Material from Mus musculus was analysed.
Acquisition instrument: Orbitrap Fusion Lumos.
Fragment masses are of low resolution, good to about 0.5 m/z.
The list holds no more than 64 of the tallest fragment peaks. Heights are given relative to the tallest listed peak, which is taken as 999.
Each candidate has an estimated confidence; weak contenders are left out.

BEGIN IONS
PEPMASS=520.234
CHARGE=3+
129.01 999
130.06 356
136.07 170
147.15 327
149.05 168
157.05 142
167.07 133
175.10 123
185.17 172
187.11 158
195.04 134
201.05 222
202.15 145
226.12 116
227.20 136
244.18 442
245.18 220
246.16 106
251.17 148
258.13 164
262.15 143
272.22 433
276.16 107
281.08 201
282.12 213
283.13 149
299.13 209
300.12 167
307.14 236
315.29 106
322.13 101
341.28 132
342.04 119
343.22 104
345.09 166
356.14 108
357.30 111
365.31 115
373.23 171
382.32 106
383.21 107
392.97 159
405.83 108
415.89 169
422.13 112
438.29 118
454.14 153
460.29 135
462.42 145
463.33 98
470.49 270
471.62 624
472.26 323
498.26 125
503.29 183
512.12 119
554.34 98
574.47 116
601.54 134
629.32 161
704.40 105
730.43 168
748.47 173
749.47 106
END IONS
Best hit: EGGEVEM[+15.9949]TC[+57.0215]YVIR
Assignment confidence: 98%
Chemical formula: C64H103N17O24S2 | Monoisotopic mass: 1557.6803 Da | Cleavages seen: 6 of 12 | Measured neutral mass: 1557.680 Da | Residues whose order the peaks leave open: E1-G2, E6-M7, T8-I12
Peak annotations:
136.07  imm Y
175.10  y1
187.11  b2
226.12  b3-H2O
244.18  b3
373.23  b4
472.26  b5
748.47  b7
749.47  b7+i